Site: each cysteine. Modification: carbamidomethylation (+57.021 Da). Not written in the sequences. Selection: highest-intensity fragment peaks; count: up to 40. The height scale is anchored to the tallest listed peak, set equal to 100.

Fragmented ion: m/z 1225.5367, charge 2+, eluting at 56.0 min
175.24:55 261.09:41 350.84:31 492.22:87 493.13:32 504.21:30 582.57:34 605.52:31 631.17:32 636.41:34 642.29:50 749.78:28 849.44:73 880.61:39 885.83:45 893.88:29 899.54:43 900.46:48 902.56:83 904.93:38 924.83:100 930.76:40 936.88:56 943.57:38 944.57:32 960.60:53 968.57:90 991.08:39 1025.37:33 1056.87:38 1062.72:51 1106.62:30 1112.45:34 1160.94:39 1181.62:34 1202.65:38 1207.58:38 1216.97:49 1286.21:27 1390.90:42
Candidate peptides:
1. GQNNVQGSCDMGSFPHELPGYR (confidence 90%)
Modified residues: only the fixed ones; Formula: C102H152N32O35S2; Calculated mass: 2449.0539 Da; Precursor error: +2.0 ppm; Backbone bonds with an ion: 6 of 21; Observed mass: 2449.059 Da
Ions assigned: 175.24: y1, 492.22: y4, 605.52: y5, 968.57: y8, 1202.65: y10, 1390.90: y12, 1216.97: precursor-H2O^2, 493.13: y4 M+1

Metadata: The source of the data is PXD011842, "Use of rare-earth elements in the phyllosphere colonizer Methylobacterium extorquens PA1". The specimen is from Methylorubrum extorquens PA1. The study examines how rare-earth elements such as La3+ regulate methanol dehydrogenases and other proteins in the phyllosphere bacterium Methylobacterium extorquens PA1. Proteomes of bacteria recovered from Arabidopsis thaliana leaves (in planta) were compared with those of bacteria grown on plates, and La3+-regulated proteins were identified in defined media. Cleavage enzyme: trypsin. The fragmentation method was HCD, and the measurements were made on Orbitrap Fusion. MS2 resolution: low (0.5 m/z tolerance).